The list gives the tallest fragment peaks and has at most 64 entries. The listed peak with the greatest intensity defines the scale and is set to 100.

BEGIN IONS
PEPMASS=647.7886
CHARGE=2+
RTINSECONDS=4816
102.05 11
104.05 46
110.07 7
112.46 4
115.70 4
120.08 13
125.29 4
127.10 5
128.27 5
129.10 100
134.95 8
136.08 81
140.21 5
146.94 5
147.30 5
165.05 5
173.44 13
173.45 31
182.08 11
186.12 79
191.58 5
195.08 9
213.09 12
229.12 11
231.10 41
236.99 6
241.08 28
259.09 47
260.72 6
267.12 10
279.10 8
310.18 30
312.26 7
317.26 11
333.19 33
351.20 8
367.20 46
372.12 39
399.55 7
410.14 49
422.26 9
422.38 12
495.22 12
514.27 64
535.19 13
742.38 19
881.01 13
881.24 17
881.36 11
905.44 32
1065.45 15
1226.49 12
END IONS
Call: EEMYDIFGKY
Reliability: 99%
Modifications: none
Elemental formula: C60H83N11O19S
Precursor error: +3.0 ppm
Share of listed intensity explained: 65%
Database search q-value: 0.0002
Measured neutral mass: 1293.563 Da
Ions assigned: 182.08 -> y1 | 310.18 -> y2 | 367.20 -> y3 | 514.27 -> y4 | 742.38 -> y6 | 905.44 -> y7 | 259.09 -> b2 | 241.08 -> b2-H2O | 372.12 -> b3-H2O | 535.19 -> b4-H2O | 102.05 -> a1 | 231.10 -> a2 | 186.12 -> internal-GK | 229.12 -> internal-DI | 279.10 -> internal-YD | 333.19 -> internal-FGK | 410.14 -> internal-MYD | 104.05 -> immonium M | 120.08 -> immonium F | 136.08 -> immonium Y

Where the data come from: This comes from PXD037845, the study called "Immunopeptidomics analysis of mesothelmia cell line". In terms of species, the sample is from Homo sapiens. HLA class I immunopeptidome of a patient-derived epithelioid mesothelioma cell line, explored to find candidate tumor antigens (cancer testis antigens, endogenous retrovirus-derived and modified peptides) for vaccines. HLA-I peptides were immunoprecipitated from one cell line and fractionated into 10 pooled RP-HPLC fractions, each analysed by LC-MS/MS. Which protease was used? None; the peptides were measured undigested. Run on Orbitrap Fusion.